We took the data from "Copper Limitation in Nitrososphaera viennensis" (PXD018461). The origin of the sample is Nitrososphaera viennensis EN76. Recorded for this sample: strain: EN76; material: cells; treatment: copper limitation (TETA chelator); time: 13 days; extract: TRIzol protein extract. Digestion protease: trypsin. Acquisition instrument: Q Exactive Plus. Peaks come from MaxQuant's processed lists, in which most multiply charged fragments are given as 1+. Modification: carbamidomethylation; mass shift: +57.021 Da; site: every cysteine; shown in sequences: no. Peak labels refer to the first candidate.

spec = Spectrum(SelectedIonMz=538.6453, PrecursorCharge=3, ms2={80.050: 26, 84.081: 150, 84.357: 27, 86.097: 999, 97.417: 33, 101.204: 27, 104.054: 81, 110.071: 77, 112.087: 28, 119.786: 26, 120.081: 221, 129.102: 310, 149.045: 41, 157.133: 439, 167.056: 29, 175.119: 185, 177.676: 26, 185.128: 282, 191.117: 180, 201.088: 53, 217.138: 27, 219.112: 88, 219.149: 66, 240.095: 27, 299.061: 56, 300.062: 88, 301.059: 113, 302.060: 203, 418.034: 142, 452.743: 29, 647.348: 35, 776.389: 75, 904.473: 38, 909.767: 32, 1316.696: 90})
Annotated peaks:
* 84.081 = imm K-NH3
* 86.097 = imm L/I
* 112.087 = imm R-NH3
* 157.133 = a2
* 175.119 = y1
* 185.128 = b2
* 201.088 = internal-AE
* 452.743 = y8++
* 647.348 = y6
* 776.389 = y7
* 904.473 = y8
* 1316.696 = y12
First choice: ALLAEVLKEAEKSGR, 90%
PTMs: none
Chemical formula: C70H124N20O23
Error: -0.5 ppm
Backbone bonds with an ion: 6 of 14
Stretches of unproven order: A1-L2, A4-L7, A10-G14